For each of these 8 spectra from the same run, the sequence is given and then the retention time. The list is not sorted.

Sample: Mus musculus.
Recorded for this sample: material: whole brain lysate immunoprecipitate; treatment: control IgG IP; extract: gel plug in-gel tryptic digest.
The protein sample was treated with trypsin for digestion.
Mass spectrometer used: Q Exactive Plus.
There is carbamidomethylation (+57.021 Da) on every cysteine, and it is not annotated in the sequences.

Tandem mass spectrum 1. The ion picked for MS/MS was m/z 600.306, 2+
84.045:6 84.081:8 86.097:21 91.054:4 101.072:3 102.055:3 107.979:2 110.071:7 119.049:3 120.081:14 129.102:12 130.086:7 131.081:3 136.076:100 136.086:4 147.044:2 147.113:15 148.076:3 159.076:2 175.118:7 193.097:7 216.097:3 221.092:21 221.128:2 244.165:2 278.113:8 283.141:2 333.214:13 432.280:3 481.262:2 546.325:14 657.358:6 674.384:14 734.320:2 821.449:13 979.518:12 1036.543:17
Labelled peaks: 147.113: y1+ +K, 333.214: y3+ +SV, 432.280: y4+ +V, 546.325: y5+ +N, 674.384: y6+ +Q, 821.449: y7+ +F, 979.518: y9+ +GT, 1036.543: y10+ +G, 221.092: b2+ +YG, 278.113: b3+ +G, 129.102: y1-H2O+, 130.086: y1-NH3+, 657.358: y6-NH3+, 481.262: y9-H2O++, 193.097: a2+, 131.081: internal GT-CO, 159.076: internal GT, 216.097: internal GGT, 84.045: Q-NH3 immonium, 84.081: K-NH3 immonium, 101.072: Q immonium, 120.081: F immonium, 136.076: Y immonium
Candidate sequences:
1. YGGTFQNVSVK, secure, 99%
RT: 68.8 min

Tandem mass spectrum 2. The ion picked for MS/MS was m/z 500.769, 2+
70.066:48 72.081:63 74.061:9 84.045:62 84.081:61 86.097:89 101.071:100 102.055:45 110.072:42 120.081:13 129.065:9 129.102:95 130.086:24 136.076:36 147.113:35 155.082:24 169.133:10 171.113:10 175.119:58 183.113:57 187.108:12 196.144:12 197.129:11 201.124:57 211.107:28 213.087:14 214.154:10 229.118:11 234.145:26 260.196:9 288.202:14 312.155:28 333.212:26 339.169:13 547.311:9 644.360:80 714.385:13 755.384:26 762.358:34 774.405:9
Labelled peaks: 147.113: y1+ +K, 234.145: y2+ +S, 333.212: y3+ +V, 547.311: y5+ +DV, 644.360: y6+ +P, 229.118: b2+ +EV, 129.102: y1-H2O+, 130.086: y1-NH3+, 211.107: b2-H2O+, 339.169: b3-H2O+, 102.055: a1+, 201.124: a2+, 312.155: internal PDV, 70.066: P immonium, 72.081: V immonium, 84.045: E-H2O immonium, 84.081: K-NH3 immonium, 101.071: Q immonium
Candidate sequences:
1. EVQPDVVSK, secure, 99%
RT: 41.2 min

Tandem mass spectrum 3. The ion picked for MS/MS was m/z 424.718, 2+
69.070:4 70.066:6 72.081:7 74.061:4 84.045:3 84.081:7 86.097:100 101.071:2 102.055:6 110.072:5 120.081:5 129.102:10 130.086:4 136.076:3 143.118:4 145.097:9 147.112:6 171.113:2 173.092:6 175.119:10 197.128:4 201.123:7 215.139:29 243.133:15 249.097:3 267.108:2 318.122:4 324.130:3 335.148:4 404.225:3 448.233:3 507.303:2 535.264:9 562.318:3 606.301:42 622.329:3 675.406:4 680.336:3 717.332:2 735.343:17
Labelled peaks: 175.119: y1+ +R, 335.148: y2+ +C, 448.233: y3+ +L, 535.264: y4+ +S, 606.301: y5+ +A, 735.343: y6+ +E, 243.133: b2+ +IE, 318.122: y2-NH3+, 717.332: y6-H2O+, 215.139: a2+, 201.123: internal SL, 84.045: E-H2O immonium, 86.097: L/I immonium, 102.055: E immonium
Candidate sequences:
1. IEASLCR, secure, 99%
RT: 45.3 min

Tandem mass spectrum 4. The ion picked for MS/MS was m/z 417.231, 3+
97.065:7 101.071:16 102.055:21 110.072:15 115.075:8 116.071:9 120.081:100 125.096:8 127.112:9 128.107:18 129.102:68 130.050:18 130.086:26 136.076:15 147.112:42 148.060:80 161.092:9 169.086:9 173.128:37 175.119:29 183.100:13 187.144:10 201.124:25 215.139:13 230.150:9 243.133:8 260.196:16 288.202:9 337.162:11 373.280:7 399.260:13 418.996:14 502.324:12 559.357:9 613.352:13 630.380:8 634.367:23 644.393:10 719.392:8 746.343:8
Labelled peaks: 147.112: y1+ +K, 260.196: y2+ +I, 373.280: y3+ +L, 187.144: y3++, 502.324: y4+ +E, 630.380: y5+ +Q, 230.150: b2+ +TK, 129.102: y1-H2O+, 130.086: y1-NH3+, 613.352: y5-NH3+, 101.071: Q immonium, 102.055: E immonium, 120.081: F immonium
Candidate sequences:
1. TKQDFQELIK, secure, 99%
RT: 77.2 min

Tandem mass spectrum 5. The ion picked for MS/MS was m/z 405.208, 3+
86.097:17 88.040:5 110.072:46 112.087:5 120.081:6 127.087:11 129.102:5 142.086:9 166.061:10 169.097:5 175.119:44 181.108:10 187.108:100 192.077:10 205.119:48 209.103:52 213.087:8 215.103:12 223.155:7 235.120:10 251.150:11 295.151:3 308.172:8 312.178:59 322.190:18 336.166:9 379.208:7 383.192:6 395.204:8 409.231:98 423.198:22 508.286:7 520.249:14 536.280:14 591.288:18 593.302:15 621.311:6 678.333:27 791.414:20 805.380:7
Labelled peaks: 175.119: y1+ +R, 312.178: y2+ +H, 409.231: y3+ +P, 205.119: y3++, 621.311: y5+ +PD, 678.333: y6+ +G, 791.414: y7+ +L, 215.103: b2+ +DV, 423.198: b4+ +AH, 536.280: b5+ +L, 593.302: b6+ +G, 805.380: b8+ +PD, 520.249: b10++ +PH, 295.151: y2-NH3+, 88.040: a1+, 187.108: a2+, 395.204: a4+, 508.286: a5+, 181.108: internal AH-CO, 209.103: internal AH, 213.087: internal PD, 223.155: internal HL-CO, 235.120: internal PH, 251.150: internal HL, 308.172: internal VAH, 322.190: internal AHL, 379.208: internal AHLG, 383.192: internal LGPD, 86.097: L/I immonium, 110.072: H immonium, 112.087: R-NH3 immonium
Candidate sequences:
1. DVAHLGPDPHR, secure, 99%
RT: 42.8 min

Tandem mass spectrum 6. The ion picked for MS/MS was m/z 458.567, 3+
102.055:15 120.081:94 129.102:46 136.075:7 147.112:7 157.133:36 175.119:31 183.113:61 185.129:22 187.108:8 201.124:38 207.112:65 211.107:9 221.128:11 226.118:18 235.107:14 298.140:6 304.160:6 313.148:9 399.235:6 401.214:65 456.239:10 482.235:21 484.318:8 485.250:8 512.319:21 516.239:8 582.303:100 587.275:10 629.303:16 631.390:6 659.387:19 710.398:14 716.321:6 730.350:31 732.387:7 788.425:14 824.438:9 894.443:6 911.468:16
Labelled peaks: 175.119: y1+ +R, 485.250: y3+ +YF, 582.303: y4+ +P, 710.398: y5+ +K, 824.438: y6+ +N, 911.468: y7+ +S, 456.239: y7++, 894.443: y7-NH3+, 211.107: b2-H2O+, 298.140: b3-H2O+, 102.055: a1+, 201.124: a2+, 120.081: F immonium, 136.075: Y immonium
Candidate sequences:
1. EVSFSNKPYFR, secure, 99%
RT: 80.4 min

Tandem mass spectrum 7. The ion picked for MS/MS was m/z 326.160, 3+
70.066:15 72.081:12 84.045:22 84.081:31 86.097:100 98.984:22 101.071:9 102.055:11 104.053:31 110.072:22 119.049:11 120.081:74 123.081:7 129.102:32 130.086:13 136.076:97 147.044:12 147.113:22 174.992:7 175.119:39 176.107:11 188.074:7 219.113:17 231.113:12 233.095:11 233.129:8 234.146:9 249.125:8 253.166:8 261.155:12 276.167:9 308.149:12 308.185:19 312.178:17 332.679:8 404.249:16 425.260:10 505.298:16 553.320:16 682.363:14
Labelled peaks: 175.119: y1+ +R, 312.178: y2+ +H, 425.260: y3+ +L, 553.320: y4+ +Q, 682.363: y5+ +E, 332.679: y5-H2O++, 84.045: E-H2O immonium, 86.097: L/I immonium, 101.071: Q immonium, 102.055: E immonium, 104.053: M immonium, 110.072: H immonium, 136.076: Y immonium
Candidate sequences:
1. YMEQLHR, secure, 99%
RT: 41.5 min

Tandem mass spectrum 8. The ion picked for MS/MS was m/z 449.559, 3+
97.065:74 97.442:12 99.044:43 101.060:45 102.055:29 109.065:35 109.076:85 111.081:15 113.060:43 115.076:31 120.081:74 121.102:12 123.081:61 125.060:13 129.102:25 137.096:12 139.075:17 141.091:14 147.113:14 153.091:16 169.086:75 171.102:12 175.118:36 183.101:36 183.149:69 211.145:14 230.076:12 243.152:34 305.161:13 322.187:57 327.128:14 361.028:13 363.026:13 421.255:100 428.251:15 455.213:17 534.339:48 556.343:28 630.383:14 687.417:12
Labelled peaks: 175.118: y1+ +R, 322.187: y2+ +F, 421.255: y3+ +V, 534.339: y4+ +L, 230.076: b2+ +DN, 327.128: b3+ +P, 305.161: y2-NH3+, 455.213: internal PIED, 102.055: E immonium, 120.081: F immonium
Candidate sequences:
1. DNPIEDELVFR, secure, 99%
RT: 133.1 min